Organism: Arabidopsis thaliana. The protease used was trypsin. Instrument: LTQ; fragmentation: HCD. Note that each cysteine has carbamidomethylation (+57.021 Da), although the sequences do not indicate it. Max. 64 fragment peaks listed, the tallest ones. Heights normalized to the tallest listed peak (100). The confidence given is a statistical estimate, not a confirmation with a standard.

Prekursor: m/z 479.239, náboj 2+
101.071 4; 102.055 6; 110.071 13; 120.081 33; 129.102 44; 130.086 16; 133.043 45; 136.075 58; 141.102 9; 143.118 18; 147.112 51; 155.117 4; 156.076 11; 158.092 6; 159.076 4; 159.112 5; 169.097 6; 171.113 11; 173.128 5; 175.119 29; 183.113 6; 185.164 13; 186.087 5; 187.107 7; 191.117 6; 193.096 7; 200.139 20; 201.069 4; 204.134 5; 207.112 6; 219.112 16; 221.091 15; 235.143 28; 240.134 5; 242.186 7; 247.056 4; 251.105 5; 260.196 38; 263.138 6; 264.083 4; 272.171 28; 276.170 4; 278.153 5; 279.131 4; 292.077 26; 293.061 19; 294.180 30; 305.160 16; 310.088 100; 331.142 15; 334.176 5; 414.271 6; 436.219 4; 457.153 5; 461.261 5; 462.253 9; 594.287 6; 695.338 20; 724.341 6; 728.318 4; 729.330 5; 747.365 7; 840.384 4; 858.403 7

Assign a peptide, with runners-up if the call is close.
VYTSASAMK
Est. probability: 99%

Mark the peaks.
imm(Y) 136.075, y1 147.112, y1-18 129.102, a2 235.143, y7 695.338, y1-17 130.086, y8 858.403, y6 594.287, b2 263.138, y2 278.153, y4 436.219, y8-18 840.384

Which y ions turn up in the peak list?
y1, y2, y4, y6, y7 and y8.

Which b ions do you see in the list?
b2.

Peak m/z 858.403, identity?
m/z 858.403 = y8; the last 8 residues (YTSASAMK), charge 1+.